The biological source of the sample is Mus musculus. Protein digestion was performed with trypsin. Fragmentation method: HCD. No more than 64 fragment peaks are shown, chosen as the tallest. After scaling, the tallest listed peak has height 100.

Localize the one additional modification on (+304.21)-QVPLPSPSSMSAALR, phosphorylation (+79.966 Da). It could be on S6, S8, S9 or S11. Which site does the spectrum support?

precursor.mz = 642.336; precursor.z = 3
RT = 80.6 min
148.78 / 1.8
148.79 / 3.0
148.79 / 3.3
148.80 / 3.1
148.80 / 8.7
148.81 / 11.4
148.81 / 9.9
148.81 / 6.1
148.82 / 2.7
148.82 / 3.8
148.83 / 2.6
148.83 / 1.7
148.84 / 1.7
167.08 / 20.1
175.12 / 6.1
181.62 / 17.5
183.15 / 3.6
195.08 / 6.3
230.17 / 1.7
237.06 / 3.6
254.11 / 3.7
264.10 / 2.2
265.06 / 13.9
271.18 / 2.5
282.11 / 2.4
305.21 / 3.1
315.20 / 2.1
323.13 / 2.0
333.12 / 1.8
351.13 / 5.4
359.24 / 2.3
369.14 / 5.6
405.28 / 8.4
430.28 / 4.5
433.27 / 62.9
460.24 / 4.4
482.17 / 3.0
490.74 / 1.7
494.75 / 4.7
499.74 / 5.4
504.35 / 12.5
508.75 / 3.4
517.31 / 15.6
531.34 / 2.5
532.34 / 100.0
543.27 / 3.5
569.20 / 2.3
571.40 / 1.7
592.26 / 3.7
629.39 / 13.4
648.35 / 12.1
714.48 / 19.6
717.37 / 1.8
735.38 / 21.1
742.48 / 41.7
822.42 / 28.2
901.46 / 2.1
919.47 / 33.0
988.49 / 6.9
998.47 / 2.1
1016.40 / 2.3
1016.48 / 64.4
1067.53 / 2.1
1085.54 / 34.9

Ion(s) y9^2 at 460.24, y8 at 822.42 and y9 at 919.47: match for S6, no match for S8. Checked against y7 at 735.38, y8 at 822.42 and y9 at 919.47: S6 fits, no fit for S9. A modification at S6 accounts for y7 at 735.38, y8 at 822.42 and y9 at 919.47, whereas one at S11 does not. With the modification at S6, the peptide reads (+304.21)-QVPLPS(+79.97)PSSMSAALR.

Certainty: 99%
Identified fragments: b2 (532.34) | b1 (433.27) | b4 (742.48) | y11-H3PO4 (1085.54) | y9 (919.47) | y8 (822.42) | y7 (735.38) | a4 (714.48) | y5 (517.31) | internal PS(+79.97) (265.06) | b3 (629.39) | a2 (504.35) | y6 (648.35) | a1 (405.28) | y10-H3PO4 (988.49) | y1 (175.12) | y10-H3PO4^2 (494.75) | y4 (430.28) | y9^2 (460.24) | y11^2 (592.26) | internal PS(+79.97)-CO (237.06) | y11-H3PO4^2 (543.27) | tag ion (305.21) | y2-NH3 (271.18) | y3 (359.24) | y9-H2O (901.46) | y7-H2O (717.37)